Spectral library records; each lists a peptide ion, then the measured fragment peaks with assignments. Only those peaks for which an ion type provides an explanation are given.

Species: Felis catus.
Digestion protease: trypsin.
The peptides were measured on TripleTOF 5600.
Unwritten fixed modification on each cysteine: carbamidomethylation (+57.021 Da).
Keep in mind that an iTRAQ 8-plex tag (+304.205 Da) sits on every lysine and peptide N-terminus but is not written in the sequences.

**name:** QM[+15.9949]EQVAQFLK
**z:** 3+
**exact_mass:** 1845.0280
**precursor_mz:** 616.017
# Peak m/z;Int. [%];Annotation
433.268;100;b1
837.407;99;b4
451.316;98;y1
564.399;51;y2
709.346;34;b3
711.469;33;y3
305.212;24;cleaved tag
405.143;20;int. M[+15.9949]EQ
516.309;18;b2-CH4SO
580.303;16;b2
1007.521;15;b6
645.348;14;b3-CH4SO
943.513;13;b6-CH4SO
936.472;11;b5
P(correct): 0.99